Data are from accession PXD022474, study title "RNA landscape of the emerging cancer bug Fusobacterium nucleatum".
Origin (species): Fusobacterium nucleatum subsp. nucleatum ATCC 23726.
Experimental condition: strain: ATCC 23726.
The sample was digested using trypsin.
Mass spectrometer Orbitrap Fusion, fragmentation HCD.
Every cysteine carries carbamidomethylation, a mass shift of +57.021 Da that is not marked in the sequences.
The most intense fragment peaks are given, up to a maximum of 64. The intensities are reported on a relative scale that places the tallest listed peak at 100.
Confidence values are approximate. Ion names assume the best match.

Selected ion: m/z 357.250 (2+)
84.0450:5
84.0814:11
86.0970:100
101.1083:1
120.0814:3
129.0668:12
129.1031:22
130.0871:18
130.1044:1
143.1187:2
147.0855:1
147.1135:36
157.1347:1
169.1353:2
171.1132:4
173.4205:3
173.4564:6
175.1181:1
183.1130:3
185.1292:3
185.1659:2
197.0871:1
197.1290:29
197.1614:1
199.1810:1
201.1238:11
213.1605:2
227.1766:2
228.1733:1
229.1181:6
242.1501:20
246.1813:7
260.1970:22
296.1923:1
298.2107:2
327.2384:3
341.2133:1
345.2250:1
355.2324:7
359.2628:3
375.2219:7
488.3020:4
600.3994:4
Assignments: 147.1135 -> y1+, 246.1813 -> y2+, 359.2628 -> y3+, 600.3994 -> y6+, 171.1132 -> b2+, 242.1501 -> b3+, 355.2324 -> b4+, 129.1031 -> y1-H2O+, 130.0871 -> y1-NH3+, 143.1187 -> a2+, 327.2384 -> a4+, 129.0668 -> internal-GA, 157.1347 -> internal-AL-CO, 185.1292 -> internal-AL, 185.1659 -> internal-LV-CO, 199.1810 -> internal-LL-CO, 213.1605 -> internal-LV, 227.1766 -> internal-LL, 298.2107 -> internal-ALL, 84.0814 -> imm(K-NH3), 86.0970 -> imm(L/I), 101.1083 -> imm(K), 130.1044 -> y1-H2O+ isotope
Putative peptide: LGALLVK (confidence 99%)
Chemical formula: C34H64N8O8
Monoisotopic mass: 712.4847 Da
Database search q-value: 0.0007
Protein match: Phosphate acyltransferase (plsX, Q8RGX8)
Protein positions: 261-267
Protein's organism: Fusobacterium nucleatum
Measured neutral mass: 712.485 Da
Stretches of unproven order: none